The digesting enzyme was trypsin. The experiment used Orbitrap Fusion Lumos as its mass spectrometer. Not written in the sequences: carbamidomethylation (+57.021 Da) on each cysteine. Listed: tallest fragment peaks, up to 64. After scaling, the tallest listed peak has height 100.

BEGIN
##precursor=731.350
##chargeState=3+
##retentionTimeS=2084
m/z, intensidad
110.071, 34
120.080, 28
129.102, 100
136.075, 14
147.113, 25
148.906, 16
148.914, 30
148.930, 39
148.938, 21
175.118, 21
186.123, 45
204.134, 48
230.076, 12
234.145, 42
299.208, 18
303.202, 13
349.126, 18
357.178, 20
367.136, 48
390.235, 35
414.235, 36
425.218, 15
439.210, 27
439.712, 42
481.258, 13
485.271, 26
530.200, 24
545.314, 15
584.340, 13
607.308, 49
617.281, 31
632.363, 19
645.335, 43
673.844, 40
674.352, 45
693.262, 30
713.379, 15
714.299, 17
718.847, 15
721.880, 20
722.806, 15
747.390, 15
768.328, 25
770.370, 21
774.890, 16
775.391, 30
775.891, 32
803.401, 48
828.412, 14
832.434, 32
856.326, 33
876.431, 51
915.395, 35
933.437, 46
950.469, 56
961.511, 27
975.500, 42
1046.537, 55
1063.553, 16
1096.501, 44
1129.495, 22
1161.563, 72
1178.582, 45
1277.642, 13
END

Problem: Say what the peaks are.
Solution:
m/z 1161.56: y9-17
m/z 950.47: y7
m/z 1046.54: y8-17
m/z 803.40: y6
m/z 933.44: y7-17
m/z 674.35: y5
m/z 1178.58: y9
m/z 915.40: b9
m/z 110.07: imm H
m/z 120.08: imm F
m/z 768.33: b8
m/z 1129.50: b11
m/z 175.12: y1
m/z 1063.55: y8
m/z 545.31: y4
m/z 1277.64: y10

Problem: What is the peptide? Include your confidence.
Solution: AEHTSNGAFVDLFEENQKR
Chance of being right: 0.99
Next best: nothing close